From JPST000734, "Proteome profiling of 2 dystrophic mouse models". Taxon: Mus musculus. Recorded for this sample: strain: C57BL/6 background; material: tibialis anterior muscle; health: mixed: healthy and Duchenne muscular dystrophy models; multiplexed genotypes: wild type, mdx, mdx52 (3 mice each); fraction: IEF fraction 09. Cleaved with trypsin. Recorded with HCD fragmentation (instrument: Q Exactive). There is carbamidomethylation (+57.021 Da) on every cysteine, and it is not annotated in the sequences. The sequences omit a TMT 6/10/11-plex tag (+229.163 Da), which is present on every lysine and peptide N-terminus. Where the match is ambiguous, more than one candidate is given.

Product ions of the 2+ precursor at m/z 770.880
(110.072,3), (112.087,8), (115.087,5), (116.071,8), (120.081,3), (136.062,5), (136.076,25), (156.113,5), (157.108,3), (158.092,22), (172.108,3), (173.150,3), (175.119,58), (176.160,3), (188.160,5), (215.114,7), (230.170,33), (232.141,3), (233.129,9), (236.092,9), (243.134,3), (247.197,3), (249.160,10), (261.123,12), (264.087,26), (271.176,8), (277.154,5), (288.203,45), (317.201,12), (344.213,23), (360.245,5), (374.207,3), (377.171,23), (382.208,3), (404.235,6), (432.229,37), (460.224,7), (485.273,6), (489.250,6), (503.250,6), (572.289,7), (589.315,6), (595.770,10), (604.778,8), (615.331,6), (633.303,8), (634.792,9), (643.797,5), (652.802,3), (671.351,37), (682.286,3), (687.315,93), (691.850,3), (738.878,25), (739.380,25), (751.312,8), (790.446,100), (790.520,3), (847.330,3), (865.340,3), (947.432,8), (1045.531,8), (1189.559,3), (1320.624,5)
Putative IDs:
  SDGM(+15.99)DPYIELR (confidence 99%)
Modifications: oxidation on M4
Formula: C63[13C]4H106N15[15N]O23S
Calculated monoisotopic mass: 1539.7442 Da
Matched intensity: 64%
Measured neutral mass: 1539.745 Da
Order taken from the database: M4-D5, P6-E9
Assigned peaks: y1 = 175.12; y2 = 288.20; y6 = 790.45; b1 = 317.20; b2 = 432.23; b3 = 489.25; b5 = 751.31; y1-H2O = 157.11; y1-NH3 = 158.09; y2-NH3 = 271.18; y9-CH4SO = 1045.53; b4-CH4SO = 572.29; b5-CH4SO = 687.32; b7-CH4SO = 947.43; b9-CH4SO = 1189.56; a2 = 404.24; precursor-CH4SO(2+) = 738.88; internal PYI = 374.21; internal PYIE = 503.25; Imm-R-NH3 = 112.09; Imm-Y = 136.08; tag ion = 230.17; precursor-CH4SO(2+) iso1 = 739.38